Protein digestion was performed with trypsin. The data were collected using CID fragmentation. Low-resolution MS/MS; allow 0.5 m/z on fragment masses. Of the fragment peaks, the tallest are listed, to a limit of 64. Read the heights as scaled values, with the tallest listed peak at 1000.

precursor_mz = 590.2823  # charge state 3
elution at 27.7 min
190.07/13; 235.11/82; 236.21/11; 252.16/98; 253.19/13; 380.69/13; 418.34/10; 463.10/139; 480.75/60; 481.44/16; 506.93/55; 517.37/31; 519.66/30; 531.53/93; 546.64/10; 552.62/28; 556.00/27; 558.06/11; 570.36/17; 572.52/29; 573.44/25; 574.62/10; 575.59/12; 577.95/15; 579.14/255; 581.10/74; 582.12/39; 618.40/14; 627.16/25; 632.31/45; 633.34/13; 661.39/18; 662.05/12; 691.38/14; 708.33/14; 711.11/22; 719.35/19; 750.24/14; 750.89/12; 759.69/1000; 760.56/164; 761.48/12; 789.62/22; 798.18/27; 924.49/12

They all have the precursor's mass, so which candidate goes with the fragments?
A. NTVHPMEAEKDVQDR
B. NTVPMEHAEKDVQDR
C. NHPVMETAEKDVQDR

Option C. How many b and y ions match? 8 for A, 8 for B and 15 for C.

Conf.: secure
Interpreted peaks:
- 517.37: y4
- 632.31: y5
- 480.75: y8++
- 531.53: y9++
- 711.11: y12++
- 759.69: y13++
- 506.93: y13+++
- 552.62: y14+++
- 252.16: b2
- 579.14: b5
- 627.16: b11++
- 798.18: b14++
- 235.11: b2-NH3
- 633.34: y5 isotope